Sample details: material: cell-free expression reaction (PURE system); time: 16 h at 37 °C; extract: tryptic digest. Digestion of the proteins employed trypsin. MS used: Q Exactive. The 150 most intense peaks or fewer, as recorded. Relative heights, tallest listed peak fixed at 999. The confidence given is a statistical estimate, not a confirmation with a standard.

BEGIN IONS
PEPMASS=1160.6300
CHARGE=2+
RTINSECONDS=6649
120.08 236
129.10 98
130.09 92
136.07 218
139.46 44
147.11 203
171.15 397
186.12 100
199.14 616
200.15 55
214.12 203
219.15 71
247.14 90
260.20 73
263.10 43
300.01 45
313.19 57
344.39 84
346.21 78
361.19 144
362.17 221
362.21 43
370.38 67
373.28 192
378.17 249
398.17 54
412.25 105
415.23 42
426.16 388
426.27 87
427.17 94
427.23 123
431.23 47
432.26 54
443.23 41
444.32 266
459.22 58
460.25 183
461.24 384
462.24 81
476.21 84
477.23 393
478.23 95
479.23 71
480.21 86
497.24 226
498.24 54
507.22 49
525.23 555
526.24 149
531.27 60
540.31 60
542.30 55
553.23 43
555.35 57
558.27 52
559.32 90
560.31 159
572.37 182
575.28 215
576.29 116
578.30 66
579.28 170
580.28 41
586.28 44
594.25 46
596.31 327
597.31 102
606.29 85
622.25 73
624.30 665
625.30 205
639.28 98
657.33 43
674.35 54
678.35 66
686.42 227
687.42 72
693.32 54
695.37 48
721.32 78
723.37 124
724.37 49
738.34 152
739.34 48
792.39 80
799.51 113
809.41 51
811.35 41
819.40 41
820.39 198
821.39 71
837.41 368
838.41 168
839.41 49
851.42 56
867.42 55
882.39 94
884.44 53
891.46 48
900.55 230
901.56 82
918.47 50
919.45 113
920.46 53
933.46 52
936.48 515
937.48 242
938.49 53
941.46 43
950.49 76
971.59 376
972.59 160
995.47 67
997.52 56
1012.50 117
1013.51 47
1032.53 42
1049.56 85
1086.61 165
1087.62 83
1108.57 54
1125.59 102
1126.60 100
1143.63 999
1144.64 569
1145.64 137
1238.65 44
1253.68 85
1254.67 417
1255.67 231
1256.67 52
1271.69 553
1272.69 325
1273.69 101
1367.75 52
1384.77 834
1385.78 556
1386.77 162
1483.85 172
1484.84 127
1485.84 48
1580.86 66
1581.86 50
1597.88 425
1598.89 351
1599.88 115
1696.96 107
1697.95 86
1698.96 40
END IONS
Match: VVYDFVNVIQGDATLNQALIK - 0.99
Modified residues: none | Molecular formula: C106H170N26O32 | Theoretical neutral mass: 2319.2474 Da | Precursor mass error: -0.9 ppm | Matched intensity: 79% | Bond coverage: 19 of 20 | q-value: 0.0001
Peak assignments:
ion	m/z
y_1	147.11
y_2	260.20
y_3	373.28
y_4	444.32
y_5	572.37
y_6	686.42
y_7	799.51
y_8	900.55
y_9	971.59
y_10	1086.61
y_11	1143.63
y_12	1271.69
y_13	1384.77
y_14	1483.85
y_15	1597.88
y_16	1696.96
b_2	199.14
b_3	362.21
b_4	477.23
b_5	624.30
b_6	723.37
b_7	837.41
b_8	936.48
b_9	1049.56
y_1-18	129.10
y_1-17	130.09
y_5-17	555.35
y_12-18	1253.68
y_12-17	1254.67
y_13-17	1367.75
y_15-17	1580.86
b_4-18	459.22
b_5-18	606.29
b_7-18	819.40
b_7-17	820.39
b_8-18	918.47
b_8-17	919.45
b_9-17	1032.53
a_2	171.15
a_5	596.31
a_6	695.37
a_7	809.41
internal-VN-28	186.12
internal-VN	214.12
internal-FV-28	219.15
internal-FV	247.14
internal-DF	263.10
internal-VNV	313.19
internal-FVN	361.19
internal-DFV	362.17
internal-VYD	378.17
internal-YDF	426.16
internal-LNQA	427.23
internal-FVNV	460.25
internal-VYDF	525.23
imm F	120.08
imm Y	136.07
b_2+i	200.15
internal-YDF+i	427.17
b_4+i	478.23
internal-VYDF+i	526.24
a_5+i	597.31
b_5+i	625.30
y_6+i	687.42
b_6+i	724.37
b_7-17+i	821.39
b_7+i	838.41
b_7+2i	839.41
y_8+i	901.56
b_8-17+i	920.46
b_8+i	937.48
b_8+2i	938.49
y_9+i	972.59
y_10+i	1087.62
y_11+i	1144.64
y_11+2i	1145.64
y_12-17+i	1255.67
y_12-17+2i	1256.67
y_12+i	1272.69
y_12+2i	1273.69
y_13+i	1385.78
y_13+2i	1386.77
y_14+i	1484.84
y_14+2i	1485.84
y_15-17+i	1581.86
y_15+i	1598.89
y_15+2i	1599.88
y_16+i	1697.95
y_16+2i	1698.96